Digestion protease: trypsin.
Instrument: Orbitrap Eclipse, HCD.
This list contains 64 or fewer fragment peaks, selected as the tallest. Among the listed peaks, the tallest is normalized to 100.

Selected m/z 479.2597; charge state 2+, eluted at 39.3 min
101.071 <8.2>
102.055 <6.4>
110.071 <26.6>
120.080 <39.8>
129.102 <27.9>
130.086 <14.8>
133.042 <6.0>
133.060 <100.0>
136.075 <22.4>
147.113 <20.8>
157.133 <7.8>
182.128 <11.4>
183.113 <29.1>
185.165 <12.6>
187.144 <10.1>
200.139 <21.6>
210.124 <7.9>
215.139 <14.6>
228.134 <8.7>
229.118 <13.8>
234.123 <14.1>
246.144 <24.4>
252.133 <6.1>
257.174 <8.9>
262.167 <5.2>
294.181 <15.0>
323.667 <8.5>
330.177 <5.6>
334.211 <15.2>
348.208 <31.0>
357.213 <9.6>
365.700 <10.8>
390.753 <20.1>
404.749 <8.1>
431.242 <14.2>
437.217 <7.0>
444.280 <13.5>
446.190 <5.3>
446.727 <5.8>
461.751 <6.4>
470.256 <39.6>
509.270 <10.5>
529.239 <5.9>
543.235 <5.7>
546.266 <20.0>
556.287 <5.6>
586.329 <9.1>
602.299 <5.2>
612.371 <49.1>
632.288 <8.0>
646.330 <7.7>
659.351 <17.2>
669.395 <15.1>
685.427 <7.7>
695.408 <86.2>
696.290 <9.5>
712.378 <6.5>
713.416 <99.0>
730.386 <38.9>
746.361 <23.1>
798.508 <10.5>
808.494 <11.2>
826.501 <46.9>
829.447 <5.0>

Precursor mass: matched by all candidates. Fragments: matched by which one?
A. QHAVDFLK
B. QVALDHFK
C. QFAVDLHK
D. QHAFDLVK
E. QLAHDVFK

Answer: B
How many b and y ions does each candidate match? 2 for A, 10 for B, 2 for C, 2 for D and 3 for E.

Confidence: 0.99
Labelled peaks: 101.071 (a_1), 110.071 (H immonium), 120.080 (F immonium), 129.102 (y_1-H2O), 130.086 (y_1-NH3), 147.113 (y_1), 200.139 (a_2), 210.124 (b_2-H2O), 228.134 (b_2), 294.181 (y_2), 323.667 (b_6-H2O 2+), 330.177 (y_5 2+), 365.700 (y_6 2+), 431.242 (y_3), 437.217 (internal ALDH), 470.256 (precursor-H2O 2+), 509.270 (b_5-H2O), 529.239 (y_4-NH3), 546.266 (y_4), 646.330 (b_6-H2O), 659.351 (y_5), 712.378 (y_6-H2O), 730.386 (y_6), 829.447 (y_7)